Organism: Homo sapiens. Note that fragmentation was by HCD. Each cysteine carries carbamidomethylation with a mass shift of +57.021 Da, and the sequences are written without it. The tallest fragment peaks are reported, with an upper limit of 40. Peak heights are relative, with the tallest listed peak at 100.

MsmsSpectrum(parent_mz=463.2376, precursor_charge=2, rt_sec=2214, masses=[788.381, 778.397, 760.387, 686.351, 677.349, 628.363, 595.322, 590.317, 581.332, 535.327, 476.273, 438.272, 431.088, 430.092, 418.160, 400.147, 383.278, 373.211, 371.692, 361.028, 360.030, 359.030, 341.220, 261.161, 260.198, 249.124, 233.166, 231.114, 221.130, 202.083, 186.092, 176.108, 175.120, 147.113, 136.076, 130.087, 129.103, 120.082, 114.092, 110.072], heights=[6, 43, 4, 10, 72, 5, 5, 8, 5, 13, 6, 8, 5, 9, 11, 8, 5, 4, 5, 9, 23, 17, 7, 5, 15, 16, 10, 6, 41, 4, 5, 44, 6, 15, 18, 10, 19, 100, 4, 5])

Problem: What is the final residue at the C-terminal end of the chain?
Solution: K, lysine.

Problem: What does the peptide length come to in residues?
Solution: The peptide has 8 residues.

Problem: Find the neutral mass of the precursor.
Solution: The calculation (m/z − 1.00728) × 2 returns 924.461 Da.

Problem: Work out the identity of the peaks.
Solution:
mz,ion
147.11,y(1)
260.20,y(2)
476.27,y(4)
590.32,y(5)
677.35,y(6)
778.40,y(7)
249.12,b(2)
129.10,y(1)-H2O
130.09,y(1)-NH3
760.39,y(7)-H2O
231.11,b(2)-H2O
221.13,a(2)
202.08,internal SN
418.16,internal SNSE
120.08,imm F

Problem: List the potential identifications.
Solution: FTSNSEIK
Estimated confidence: confident, 99%

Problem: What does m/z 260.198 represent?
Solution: mz=260.198; ion=y(2); description=the last 2 residues (IK), charge 1+

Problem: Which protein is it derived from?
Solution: Probable methyltransferase-like protein 25 (METTL25, Q8N6Q8), residues 398 to 405.